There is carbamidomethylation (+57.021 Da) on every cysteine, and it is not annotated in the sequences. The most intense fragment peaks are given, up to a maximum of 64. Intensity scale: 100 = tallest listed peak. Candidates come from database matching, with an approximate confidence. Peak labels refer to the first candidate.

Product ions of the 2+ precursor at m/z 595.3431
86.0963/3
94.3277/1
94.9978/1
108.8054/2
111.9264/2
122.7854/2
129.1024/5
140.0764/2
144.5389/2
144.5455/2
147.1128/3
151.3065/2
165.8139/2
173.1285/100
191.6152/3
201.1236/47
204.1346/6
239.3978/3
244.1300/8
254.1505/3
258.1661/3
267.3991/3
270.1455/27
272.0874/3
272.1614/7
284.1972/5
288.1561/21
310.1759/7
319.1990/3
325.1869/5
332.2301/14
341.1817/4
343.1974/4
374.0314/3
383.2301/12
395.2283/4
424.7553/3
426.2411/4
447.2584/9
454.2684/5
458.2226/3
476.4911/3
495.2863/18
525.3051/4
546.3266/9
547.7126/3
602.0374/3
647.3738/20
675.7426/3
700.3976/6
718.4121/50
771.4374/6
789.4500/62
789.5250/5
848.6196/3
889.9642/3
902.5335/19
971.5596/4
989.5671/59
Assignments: 147.1128 y1+; 204.1346 y2+; 332.2301 y3+; 447.2584 y4+; 546.3266 y5+; 647.3738 y6+; 718.4121 y7+; 789.4500 y8+; 395.2283 y8++; 902.5335 y9+; 989.5671 y10+; 495.2863 y10++; 201.1236 b2+; 288.1561 b3+; 129.1024 y1-H2O+; 700.3976 y7-H2O+; 771.4374 y8-H2O+; 971.5596 y10-H2O+; 270.1455 b3-H2O+; 383.2301 b4-H2O+; 454.2684 b5-H2O+; 525.3051 b6-H2O+; 173.1285 a2+; 244.1300 int. DK; 254.1505 int. SLA-H2O; 272.1614 int. SLA; 343.1974 int. VDK; 86.0963 Imm-L/I
Call: SISLAATVDKGK (high, 99%)
Molecular formula: C51H92N14O18; Matched intensity: 86%; Bonds covered: 10 of 11; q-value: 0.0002

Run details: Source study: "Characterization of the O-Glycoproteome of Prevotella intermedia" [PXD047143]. Sample origin: Prevotella intermedia ATCC 25611 = DSM 20706. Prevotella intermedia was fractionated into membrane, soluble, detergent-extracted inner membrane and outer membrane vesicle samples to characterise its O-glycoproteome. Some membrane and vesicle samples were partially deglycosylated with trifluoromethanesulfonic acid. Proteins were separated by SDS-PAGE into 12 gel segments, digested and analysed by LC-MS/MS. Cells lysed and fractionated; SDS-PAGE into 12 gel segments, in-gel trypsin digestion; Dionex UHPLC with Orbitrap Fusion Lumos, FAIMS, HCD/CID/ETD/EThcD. Experimental condition: strain: ATCC 25611. The digesting enzyme was trypsin. Analysis was carried out on Orbitrap Fusion Lumos.